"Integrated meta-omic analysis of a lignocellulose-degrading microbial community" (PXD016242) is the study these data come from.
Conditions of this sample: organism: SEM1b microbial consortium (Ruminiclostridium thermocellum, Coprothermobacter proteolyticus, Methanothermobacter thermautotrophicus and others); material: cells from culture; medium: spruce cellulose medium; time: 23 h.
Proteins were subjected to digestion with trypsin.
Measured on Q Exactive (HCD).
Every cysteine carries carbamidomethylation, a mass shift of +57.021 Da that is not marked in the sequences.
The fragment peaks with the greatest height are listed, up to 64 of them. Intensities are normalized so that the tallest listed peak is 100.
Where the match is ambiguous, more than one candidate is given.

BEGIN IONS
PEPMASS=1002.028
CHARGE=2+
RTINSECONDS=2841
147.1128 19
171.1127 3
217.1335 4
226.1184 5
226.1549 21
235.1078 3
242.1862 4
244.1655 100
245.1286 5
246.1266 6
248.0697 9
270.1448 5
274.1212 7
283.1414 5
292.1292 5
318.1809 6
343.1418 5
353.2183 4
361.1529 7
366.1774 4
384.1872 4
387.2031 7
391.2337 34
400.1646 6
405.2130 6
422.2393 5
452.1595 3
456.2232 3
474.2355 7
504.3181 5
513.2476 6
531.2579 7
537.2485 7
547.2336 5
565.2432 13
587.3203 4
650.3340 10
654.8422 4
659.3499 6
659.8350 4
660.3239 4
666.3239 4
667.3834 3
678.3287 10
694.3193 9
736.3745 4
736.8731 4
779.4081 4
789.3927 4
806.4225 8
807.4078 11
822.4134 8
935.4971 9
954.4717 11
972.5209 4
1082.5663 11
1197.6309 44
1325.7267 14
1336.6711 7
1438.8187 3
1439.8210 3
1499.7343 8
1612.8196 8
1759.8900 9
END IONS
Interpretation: LGFSCIKPQGTFYIFPK
Assignment confidence: 0.99
Other candidates: none
Formula: C97H143N21O23S | Calculated mass: 2002.0386 Da | Intensity explained: 81% | Bond coverage: 12 of 16 | Protein: Aminotransferase (Cthe_0580, A3DCY7) | Position in protein: 320-336 | Protein's organism: Acetivibrio thermocellus | Residues whose order the peaks leave open: L1-G2, P8-Q9, G10-F12
Explained peaks: y1 (147.1128) | y2 (244.1655) | y3 (391.2337) | y4 (504.3181) | y5 (667.3834) | y8 (972.5209) | y10 (1197.6309) | y11 (1325.7267) | y12 (1438.8187) | b2 (171.1127) | b3 (318.1809) | b4 (405.2130) | b5 (565.2432) | b6 (678.3287) | b7 (806.4225) | b12 (1336.6711) | b13 (1499.7343) | b14 (1612.8196) | b15 (1759.8900) | y2-H2O (226.1549) | y9-H2O (1082.5663) | b4-H2O (387.2031) | b5-H2O (547.2336) | b6-H2O (660.3239) | b7-NH3 (789.3927) | b12-H2O++ (659.8350) | a5 (537.2485) | a6 (650.3340) | FP-CO internal (217.1335) | PQ internal (226.1184) | FS internal (235.1078) | IK internal (242.1862) | FP internal (245.1286) | CI-CO internal (246.1266) | SC internal (248.0697) | CI internal (274.1212) | PQG internal (283.1414) | GFS internal (292.1292) | SCI-H2O internal (343.1418) | SCI internal (361.1529) | PQGT internal (384.1872) | GFSC internal (452.1595) | PQGTF internal (531.2579) | PQGTFY internal (694.3193) | y12 isotope (1439.8210)